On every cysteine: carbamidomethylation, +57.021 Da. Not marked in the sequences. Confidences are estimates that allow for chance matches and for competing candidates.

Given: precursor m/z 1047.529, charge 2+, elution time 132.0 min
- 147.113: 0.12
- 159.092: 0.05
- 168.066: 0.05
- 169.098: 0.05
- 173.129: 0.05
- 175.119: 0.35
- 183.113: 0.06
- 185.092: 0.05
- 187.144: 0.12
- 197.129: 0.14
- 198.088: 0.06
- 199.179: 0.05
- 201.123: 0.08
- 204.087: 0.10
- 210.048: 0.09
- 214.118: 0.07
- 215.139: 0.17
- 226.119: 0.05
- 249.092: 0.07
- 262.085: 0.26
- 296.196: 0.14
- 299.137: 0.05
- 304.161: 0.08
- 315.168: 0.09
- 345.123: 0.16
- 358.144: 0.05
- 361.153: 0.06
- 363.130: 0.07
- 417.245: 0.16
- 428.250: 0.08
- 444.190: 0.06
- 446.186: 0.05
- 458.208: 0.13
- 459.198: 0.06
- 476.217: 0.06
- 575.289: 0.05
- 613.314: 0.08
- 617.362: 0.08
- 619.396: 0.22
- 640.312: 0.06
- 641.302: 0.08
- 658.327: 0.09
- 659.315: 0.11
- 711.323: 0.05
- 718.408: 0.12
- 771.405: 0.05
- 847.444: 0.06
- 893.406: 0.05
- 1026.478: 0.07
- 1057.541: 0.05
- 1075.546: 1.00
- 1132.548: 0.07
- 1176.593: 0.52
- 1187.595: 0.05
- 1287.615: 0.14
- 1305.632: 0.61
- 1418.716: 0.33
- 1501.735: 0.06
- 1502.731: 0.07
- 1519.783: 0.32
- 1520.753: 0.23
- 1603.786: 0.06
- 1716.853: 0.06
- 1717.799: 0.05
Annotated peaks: 175.119 -> y1 | 304.161 -> y2 | 417.245 -> y3 | 617.362 -> y5 | 718.408 -> y6 | 847.444 -> y7 | 1075.546 -> y9 | 1176.593 -> y10 | 1305.632 -> y11 | 1418.716 -> y12 | 215.139 -> b2 | 428.250 -> b4 | 575.289 -> b5 | 1057.541 -> y9-H2O | 1287.615 -> y11-H2O | 1502.731 -> y13-NH3 | 1716.853 -> y15-CH4SO | 197.129 -> b2-H2O | 296.196 -> b3-H2O | 658.327 -> b6-H2O | 771.405 -> b7-H2O | 187.144 -> a2 | 173.129 -> int. TV-CO | 183.113 -> int. TV-H2O | 201.123 -> int. TV | 214.118 -> int. VN | 249.092 -> int. M(ox)T | 262.085 -> int. NM(ox) | 315.168 -> int. TVN | 345.123 -> int. NM(ox)T-H2O | 358.144 -> int. PME | 361.153 -> int. VNM(ox) | 363.130 -> int. NM(ox)T | 476.217 -> int. NM(ox)TI
Potential peptides:
  LTVNM(ox)TIETPMETTVLER (confidence 0.99)
Monoisotopic mass: 2093.0384 Da
Matched intensity: 68%
Species: Caenorhabditis elegans

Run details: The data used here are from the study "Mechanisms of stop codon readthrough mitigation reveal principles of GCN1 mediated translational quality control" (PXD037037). Organisms in this study: Caenorhabditis elegans and Homo sapiens. The study examines how metazoan cells clear proteins made by stop codon readthrough into the 3′UTR, involving the BAG6 chaperone complex and the ribosome collision sensor GCN1. Proteomics covers affinity pull-downs (GFP-Trap interactome and mRNA pull-down of a YFP reporter) from C. elegans and samples from human HEK293 cells. The proteins had been digested by trypsin. MS2 spectra: HCD, acquired on Q Exactive HF.